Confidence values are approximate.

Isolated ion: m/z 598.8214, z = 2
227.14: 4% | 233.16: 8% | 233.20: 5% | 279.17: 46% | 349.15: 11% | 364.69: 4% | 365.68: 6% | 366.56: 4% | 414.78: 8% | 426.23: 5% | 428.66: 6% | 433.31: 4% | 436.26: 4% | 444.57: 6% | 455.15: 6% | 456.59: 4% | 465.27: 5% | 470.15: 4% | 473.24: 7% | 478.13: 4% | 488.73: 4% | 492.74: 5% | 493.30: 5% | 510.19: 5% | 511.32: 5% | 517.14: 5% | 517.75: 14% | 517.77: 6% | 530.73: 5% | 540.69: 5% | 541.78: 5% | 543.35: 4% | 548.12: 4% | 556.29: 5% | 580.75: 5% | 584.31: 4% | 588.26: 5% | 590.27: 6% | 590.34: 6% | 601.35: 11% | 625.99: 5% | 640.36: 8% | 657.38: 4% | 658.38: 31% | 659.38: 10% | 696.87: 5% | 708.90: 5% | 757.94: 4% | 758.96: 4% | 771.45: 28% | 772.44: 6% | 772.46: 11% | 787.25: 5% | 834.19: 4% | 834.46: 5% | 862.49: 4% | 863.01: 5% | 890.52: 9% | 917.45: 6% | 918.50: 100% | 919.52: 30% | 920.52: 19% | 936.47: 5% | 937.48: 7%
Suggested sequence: FLGPKDIFPY
Confidence: toss-up
Lower-ranked matches: FLGPKDLFPY (toss-up)
Neutral mass: 1195.628 Da
Peaks accounted for for the first candidate:
* 233.16 = a2
* 279.17 = y2
* 426.23 = y3
* 543.35 = b5
* 640.36 = b6-H2O
* 658.38 = b6
* 659.38 = b6 isotope
* 771.45 = b7
* 772.44 = b7 isotope
* 862.49 = y7-NH3
* 890.52 = a8
* 918.50 = b8
* 919.52 = b8 isotope
* 936.47 = y8

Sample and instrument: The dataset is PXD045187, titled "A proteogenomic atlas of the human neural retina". Sample: Homo sapiens. The sample: material: neural retina; clinical group: healthy (no visual impairment). Proteolysis: chymotrypsin. The mass spectrometer used for acquisition was timsTOF Pro 2. Fragment masses are of low resolution, good to about 0.5 m/z.